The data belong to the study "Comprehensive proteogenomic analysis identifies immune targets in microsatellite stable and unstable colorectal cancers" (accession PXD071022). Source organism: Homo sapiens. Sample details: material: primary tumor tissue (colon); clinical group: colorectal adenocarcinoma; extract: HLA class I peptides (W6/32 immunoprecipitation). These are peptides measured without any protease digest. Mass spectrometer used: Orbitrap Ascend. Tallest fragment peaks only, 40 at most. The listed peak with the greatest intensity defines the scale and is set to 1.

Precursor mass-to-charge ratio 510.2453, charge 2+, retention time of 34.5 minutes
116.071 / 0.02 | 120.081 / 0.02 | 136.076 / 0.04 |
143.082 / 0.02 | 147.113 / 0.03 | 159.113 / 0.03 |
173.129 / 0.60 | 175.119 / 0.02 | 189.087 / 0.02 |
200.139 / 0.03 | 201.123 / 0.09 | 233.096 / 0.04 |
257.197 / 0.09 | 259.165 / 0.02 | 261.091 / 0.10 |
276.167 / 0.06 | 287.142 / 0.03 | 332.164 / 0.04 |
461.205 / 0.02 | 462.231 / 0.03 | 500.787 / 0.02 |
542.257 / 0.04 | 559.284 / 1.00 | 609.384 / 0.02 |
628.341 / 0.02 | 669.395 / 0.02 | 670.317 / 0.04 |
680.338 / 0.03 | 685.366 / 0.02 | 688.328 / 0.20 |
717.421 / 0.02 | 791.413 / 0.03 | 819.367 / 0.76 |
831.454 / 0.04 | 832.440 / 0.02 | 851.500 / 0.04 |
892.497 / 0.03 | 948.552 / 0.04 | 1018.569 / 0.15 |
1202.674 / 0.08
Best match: SIMEPGETR, high, 99%
Modifications: none | Precursor error: +0.7 ppm | Share of listed intensity explained: 77% | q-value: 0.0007 | Source protein: Tripartite motif-containing protein 29 (TRIM29, Q14134) | Protein's organism: Homo sapiens
Peak labels:
a2+ 173.129
y1+ 175.119
b2+ 201.123
internal ME-CO 233.096
internal ME 261.091
y2+ 276.167
b3+ 332.164
b4+ 461.205
y4+ 462.231
y5-NH3+ 542.257
y5+ 559.284
y6-H2O+ 670.317
y6+ 688.328
y7+ 819.367